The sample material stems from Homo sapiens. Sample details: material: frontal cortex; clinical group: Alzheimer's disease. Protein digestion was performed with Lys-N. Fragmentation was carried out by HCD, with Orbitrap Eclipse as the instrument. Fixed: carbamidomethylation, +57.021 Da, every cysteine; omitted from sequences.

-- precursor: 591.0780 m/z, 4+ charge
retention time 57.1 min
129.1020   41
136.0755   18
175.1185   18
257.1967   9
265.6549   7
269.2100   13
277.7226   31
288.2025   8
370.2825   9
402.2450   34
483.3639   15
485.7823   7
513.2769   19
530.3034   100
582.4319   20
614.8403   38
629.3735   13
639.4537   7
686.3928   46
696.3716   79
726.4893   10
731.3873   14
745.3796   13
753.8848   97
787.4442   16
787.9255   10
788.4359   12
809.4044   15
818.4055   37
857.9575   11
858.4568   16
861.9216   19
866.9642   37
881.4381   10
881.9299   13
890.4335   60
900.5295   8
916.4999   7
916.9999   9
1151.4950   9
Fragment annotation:
y1 175.1185
y2 288.2025
y3 402.2450
y4 530.3034
y4++ 265.6549
y5 629.3735
y6 686.3928
y7 787.4442
y8 900.5295
y11++ 614.8403
y12++ 696.3716
y13++ 753.8848
y14++ 818.4055
y15++ 861.9216
y16++ 890.4335
b2 257.1967
b2++ 129.1020
b3 370.2825
b4 483.3639
b5 582.4319
b6 639.4537
b7 726.4893
b9++ 485.7823
b13++ 731.3873
b14++ 787.9255
b16++ 866.9642
b17++ 916.4999
y4-NH3 513.2769
y14-H2O++ 809.4044
b16-H2O++ 857.9575
b16-NH3++ 858.4568
imm(Y) 136.0755
b17++ isotope 916.9999
Sequence: KKLLVGSEDYGRDLTGVQNLR
Confidence: 99%
Not ruled out: nothing close
Theoretical neutral mass: 2360.2812 Da
Precursor mass error: +0.7 ppm
Explained intensity: 89%
Bonds covered: 17 of 20
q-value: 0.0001
Protein: Spectrin alpha chain, non-erythrocytic 1 (SPTAN1, Q13813)
Residues: 1783-1803
Neutral mass: 2360.283 Da